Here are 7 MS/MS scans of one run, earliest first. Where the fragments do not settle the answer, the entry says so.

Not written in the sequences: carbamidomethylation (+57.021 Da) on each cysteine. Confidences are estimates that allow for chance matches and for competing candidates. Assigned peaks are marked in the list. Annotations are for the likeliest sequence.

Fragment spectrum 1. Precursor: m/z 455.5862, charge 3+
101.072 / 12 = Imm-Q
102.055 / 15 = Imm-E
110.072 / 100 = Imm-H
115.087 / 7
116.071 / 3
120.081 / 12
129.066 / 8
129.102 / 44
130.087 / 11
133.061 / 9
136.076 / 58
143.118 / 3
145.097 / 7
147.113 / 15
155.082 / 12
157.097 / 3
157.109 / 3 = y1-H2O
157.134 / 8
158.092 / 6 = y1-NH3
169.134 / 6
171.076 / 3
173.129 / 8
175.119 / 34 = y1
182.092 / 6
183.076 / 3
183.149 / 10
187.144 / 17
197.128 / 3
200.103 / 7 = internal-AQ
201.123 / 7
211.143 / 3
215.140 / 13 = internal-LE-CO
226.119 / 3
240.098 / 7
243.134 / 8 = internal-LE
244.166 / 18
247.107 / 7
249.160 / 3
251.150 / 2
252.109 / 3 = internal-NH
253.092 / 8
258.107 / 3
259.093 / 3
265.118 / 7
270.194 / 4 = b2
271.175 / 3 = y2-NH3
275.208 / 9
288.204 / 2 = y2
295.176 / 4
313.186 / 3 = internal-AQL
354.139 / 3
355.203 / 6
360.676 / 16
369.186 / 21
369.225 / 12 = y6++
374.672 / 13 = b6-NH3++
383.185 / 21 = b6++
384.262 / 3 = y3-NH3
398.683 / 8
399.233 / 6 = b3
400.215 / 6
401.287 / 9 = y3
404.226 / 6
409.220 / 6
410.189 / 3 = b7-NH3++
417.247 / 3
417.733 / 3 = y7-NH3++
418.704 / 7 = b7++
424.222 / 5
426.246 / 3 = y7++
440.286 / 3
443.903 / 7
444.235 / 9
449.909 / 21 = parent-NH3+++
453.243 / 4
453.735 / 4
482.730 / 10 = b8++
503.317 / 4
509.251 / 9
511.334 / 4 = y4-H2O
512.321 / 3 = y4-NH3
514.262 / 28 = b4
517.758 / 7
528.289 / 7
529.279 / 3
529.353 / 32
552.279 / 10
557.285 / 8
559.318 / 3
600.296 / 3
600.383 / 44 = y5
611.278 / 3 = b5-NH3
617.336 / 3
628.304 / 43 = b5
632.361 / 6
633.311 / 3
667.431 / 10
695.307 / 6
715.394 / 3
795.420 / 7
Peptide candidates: {"RLEN[+0.9840]NHAQLLR": "probable"}

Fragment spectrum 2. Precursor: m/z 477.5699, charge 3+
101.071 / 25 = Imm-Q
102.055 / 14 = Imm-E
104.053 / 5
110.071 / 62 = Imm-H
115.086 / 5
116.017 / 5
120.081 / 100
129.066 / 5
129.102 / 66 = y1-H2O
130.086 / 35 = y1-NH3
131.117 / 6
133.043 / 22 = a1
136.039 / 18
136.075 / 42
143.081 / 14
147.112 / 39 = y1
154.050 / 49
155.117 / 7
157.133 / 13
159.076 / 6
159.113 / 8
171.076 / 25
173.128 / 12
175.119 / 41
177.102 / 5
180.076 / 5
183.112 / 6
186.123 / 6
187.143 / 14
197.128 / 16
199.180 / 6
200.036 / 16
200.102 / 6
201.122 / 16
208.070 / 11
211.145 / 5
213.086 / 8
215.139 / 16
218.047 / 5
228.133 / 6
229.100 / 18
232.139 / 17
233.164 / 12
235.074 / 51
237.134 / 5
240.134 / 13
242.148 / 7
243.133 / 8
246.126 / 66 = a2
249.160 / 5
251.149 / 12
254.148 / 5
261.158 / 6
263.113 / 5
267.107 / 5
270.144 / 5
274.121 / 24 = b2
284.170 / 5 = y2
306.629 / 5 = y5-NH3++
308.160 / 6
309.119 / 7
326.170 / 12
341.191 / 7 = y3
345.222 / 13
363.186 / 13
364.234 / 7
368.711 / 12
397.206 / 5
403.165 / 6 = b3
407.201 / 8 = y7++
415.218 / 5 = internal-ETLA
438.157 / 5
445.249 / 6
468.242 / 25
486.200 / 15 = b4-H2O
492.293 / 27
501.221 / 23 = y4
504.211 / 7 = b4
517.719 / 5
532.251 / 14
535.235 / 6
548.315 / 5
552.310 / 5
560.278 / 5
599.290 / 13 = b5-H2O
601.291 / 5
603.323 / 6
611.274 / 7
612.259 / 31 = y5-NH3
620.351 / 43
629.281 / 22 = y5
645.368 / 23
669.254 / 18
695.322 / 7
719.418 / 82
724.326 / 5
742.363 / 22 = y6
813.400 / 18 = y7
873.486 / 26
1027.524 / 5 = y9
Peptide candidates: {"CLETLAIQCGHK at M+1": "confident"}

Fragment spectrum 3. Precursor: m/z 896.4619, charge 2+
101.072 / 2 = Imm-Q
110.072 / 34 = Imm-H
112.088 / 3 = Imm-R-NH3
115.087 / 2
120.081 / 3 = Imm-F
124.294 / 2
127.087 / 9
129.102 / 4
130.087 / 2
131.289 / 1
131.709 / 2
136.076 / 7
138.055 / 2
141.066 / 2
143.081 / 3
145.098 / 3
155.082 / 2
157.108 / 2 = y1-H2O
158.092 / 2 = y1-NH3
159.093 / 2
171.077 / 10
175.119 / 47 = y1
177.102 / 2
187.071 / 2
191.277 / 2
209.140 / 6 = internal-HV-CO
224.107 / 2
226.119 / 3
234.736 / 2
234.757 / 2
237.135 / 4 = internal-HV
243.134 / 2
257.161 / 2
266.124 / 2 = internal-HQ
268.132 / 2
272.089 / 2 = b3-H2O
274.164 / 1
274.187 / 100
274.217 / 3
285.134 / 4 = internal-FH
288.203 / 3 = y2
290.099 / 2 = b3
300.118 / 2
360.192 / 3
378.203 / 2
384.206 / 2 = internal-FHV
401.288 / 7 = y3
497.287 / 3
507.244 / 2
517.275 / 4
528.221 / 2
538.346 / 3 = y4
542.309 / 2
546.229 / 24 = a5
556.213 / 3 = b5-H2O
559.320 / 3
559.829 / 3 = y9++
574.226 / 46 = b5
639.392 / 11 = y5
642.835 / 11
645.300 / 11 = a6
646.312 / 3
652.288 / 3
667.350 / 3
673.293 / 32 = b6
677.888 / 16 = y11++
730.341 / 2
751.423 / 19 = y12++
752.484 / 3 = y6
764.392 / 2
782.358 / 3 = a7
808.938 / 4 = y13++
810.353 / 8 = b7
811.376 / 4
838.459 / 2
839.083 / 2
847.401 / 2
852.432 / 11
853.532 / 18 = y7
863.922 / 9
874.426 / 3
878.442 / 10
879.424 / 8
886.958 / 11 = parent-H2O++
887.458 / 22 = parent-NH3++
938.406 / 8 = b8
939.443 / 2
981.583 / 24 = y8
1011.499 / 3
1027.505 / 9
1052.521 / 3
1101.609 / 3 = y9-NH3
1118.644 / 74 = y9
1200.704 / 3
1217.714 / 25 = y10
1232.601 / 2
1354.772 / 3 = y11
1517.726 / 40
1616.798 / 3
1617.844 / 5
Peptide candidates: {"SSDFHVHQTITHLLR at M+1": "probable"}

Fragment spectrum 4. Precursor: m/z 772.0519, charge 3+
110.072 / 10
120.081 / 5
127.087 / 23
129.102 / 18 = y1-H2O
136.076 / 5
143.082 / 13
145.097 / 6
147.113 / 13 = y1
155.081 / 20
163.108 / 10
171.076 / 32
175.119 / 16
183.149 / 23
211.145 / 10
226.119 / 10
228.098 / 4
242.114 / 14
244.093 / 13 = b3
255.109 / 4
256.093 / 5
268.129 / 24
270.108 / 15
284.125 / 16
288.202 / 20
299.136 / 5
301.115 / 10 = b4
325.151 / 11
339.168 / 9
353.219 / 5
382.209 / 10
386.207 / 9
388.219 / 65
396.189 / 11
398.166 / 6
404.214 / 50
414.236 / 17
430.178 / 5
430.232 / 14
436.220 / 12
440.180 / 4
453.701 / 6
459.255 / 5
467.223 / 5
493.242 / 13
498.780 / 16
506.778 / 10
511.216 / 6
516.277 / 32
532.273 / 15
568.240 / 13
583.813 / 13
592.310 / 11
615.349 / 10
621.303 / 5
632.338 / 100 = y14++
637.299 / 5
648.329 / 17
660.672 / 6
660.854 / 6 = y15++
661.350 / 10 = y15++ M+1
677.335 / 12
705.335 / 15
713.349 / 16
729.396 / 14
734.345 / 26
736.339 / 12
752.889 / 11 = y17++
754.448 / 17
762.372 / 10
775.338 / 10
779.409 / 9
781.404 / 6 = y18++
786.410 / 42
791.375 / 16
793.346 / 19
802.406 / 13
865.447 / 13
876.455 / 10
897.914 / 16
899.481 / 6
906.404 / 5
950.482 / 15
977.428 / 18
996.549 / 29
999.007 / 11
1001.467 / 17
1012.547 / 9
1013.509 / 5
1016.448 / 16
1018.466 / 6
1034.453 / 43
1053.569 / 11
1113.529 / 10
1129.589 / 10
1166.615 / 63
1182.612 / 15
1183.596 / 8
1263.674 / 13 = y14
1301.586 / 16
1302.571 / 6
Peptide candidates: {"GDAGAPGPQGPSGAPGPQGPTGVTGPK at M+2": "unlikely", "GDAGAPGPQGPSGPAGPQGPTGVTGPK at M+2": "unlikely"}

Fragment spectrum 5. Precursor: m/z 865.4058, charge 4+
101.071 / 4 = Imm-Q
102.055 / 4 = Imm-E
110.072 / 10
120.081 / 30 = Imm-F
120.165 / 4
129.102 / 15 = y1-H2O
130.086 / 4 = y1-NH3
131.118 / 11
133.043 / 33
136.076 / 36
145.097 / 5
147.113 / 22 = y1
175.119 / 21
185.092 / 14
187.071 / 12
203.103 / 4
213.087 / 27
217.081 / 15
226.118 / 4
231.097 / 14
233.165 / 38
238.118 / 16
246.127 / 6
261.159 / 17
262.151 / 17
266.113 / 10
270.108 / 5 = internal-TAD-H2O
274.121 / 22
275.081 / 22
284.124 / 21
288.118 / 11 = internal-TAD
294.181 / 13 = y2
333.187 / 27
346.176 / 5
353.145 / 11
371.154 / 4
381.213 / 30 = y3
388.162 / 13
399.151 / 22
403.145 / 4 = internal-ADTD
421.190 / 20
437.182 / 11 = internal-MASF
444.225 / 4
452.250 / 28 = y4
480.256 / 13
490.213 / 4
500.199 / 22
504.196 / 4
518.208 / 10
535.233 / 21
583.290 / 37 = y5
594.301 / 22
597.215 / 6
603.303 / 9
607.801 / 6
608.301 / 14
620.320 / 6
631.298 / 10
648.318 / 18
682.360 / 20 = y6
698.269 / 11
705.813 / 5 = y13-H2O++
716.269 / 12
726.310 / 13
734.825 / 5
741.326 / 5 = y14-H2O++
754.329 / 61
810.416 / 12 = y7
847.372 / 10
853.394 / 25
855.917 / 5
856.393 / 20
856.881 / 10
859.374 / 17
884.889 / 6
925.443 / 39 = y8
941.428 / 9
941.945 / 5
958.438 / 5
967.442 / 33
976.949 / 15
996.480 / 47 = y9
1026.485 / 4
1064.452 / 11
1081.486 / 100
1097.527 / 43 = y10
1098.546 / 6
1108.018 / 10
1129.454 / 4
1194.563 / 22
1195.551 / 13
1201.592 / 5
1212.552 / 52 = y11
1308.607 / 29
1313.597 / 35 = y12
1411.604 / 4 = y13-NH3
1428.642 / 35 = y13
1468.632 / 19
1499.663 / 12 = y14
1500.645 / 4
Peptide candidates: {"LGVVTFQ[+0.9840]AFIDFM[+15.9949]SRETADTDTADQVMASFK": "possible", "LGVVTFQAFIDFM[+15.9949]SRETADTDTADQVMASFK at M+1": "unlikely"}

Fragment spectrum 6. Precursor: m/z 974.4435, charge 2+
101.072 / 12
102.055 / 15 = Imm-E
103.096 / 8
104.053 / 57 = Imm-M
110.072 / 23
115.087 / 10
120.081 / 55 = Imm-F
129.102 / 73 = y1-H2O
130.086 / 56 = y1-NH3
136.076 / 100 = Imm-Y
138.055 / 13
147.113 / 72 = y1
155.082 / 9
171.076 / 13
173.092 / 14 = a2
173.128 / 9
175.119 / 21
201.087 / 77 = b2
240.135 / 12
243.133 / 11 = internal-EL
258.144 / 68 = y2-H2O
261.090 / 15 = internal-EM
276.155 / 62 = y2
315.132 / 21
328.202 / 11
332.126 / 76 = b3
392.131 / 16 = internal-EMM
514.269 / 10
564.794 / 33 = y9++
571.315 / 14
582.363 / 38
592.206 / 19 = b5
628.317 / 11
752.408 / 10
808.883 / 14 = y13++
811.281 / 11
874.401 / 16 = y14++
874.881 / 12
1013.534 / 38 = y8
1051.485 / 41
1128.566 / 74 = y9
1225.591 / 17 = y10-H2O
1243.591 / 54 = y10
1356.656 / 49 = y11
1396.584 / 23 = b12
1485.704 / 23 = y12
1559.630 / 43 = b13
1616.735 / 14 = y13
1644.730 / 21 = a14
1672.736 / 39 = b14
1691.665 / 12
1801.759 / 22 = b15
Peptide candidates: {"AEMMELN[+0.9840]DRFASYIEK": "confident"}

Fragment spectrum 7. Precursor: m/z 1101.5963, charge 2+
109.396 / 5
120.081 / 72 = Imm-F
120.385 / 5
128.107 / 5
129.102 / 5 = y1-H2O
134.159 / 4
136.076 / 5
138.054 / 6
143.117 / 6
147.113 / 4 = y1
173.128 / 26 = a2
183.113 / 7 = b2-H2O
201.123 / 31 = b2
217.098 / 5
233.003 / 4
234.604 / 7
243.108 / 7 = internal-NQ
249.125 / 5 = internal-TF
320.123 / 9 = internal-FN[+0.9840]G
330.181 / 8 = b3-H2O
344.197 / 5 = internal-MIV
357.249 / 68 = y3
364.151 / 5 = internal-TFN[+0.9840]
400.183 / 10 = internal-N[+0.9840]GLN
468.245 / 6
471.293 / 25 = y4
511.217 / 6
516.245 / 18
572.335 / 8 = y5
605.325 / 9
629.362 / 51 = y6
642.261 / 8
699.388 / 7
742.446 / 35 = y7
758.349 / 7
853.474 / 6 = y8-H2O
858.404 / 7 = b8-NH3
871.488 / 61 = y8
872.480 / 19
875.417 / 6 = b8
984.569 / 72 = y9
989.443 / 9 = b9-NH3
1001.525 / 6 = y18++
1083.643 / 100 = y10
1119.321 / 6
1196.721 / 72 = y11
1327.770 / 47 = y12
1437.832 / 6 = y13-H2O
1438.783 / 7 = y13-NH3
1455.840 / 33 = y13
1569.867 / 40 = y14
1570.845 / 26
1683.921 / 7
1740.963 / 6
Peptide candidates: {"VTFN[+0.9840]GLNQMIVIELGTNPLK": "likely", "VTFNGLN[+0.9840]QMIVIELGTNPLK": "unlikely"}

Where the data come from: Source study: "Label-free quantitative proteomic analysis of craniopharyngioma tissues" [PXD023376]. Sample: Homo sapiens. Frozen tumor tissue digested with trypsin; label-free nanoLC-MS/MS on Ultimate 3000 RSLC with EASY-Spray C18 50 cm column coupled to Q Exactive Plus, data-dependent top-15 HCD acquisition. Recorded for this sample: material: tumor tissue; clinical group: papillary craniopharyngioma. The digest was prepared with trypsin. Instrument = Q Exactive Plus; fragmentation = HCD.